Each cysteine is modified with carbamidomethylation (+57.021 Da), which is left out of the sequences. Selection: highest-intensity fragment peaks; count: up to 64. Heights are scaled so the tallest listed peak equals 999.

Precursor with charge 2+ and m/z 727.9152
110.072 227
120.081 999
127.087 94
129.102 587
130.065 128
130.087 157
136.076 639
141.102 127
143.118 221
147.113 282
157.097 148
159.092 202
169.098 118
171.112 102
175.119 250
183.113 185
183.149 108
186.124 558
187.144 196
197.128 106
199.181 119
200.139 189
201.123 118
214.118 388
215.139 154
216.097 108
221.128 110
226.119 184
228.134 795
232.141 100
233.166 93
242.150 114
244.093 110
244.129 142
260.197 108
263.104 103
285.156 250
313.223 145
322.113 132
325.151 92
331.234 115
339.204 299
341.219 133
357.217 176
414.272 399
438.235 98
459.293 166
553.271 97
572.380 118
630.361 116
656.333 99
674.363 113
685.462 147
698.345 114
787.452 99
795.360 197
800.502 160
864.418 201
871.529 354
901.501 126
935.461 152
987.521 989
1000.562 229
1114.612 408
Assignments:
| m/z | ion |
|---|---|
| 147.11 | y1 |
| 260.20 | y2 |
| 331.23 | y3 |
| 459.29 | y4 |
| 572.38 | y5 |
| 685.46 | y6 |
| 871.53 | y8 |
| 1000.56 | y9 |
| 1114.61 | y10 |
| 228.13 | b3 |
| 341.22 | b4 |
| 129.10 | y1-H2O |
| 130.09 | y1-NH3 |
| 313.22 | y3-H2O |
| 438.24 | b5-NH3 |
| 200.14 | a3 |
Rank 1: GGIINEADLLQALK
Estimated probability: 99%
Species: Tenebrio molitor
Measured neutral mass: 1453.816 Da
Residues the ladder does not order: G1-I3, A7-D8

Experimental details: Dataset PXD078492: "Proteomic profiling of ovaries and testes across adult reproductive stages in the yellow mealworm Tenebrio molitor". The biological source of the sample is Tenebrio molitor. The sample: material: ovary; time: 1 days post-eclosion. The peptides come from proteins digested with trypsin. Instrument: Q Exactive HF (fragmentation by HCD).